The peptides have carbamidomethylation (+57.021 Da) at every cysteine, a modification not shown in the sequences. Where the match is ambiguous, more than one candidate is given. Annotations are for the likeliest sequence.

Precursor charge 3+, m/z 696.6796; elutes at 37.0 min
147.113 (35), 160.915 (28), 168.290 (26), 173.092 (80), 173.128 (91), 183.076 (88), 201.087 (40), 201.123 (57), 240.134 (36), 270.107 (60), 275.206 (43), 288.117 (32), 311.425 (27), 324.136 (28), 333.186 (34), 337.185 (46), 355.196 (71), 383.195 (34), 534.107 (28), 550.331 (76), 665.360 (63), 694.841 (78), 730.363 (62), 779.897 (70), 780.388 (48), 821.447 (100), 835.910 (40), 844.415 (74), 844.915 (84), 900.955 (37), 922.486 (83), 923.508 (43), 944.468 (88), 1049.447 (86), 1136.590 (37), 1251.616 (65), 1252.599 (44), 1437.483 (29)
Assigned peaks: y1 +K = 147.113, y2 +K = 275.206, y4 +FQ = 550.331, y5 +D = 665.360, y5++ = 333.186, y7 +GV = 821.447, y8 +T = 922.486, y10 +DV = 1136.590, y11 +D = 1251.616, y12++ +H = 694.841, y13++ +A = 730.363, y14++ +V = 779.897, y15++ +E = 844.415, y16++ +I = 900.955, y17++ +S = 944.468, b2 +EA = 201.087, b3 +S = 288.117, y15-NH3++ = 835.910, b2-H2O = 183.076, b3-H2O = 270.107, b4-H2O = 383.195, b10-H2O = 1049.447, a2 = 173.092, int. SI-CO = 173.128, int. SI = 201.123, y15++ isotope = 844.915
First choice: EASIEVAHDDVTGVDFQKK [confident]
Modified residues: none
Molecular formula: C90H142N24O33
Calculated monoisotopic mass: 2087.0171 Da
Precursor error: -0.1 ppm
Explained intensity: 78%
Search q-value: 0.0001
Protein match: Rieske domain-containing protein (ASPBRDRAFT_200894, A0A1L9U4J5)
Protein positions: 195-213
Neutral mass: 2087.017 Da

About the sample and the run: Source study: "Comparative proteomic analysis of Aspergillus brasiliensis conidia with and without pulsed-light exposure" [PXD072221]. Source organism: Aspergillus brasiliensis CBS 101740. Recorded for this sample: strain: CBS 101740; material: conidia; treatment: untreated control; dose: 0 J/cm2. Protein cleavage by trypsin. Measured on Q Exactive HF.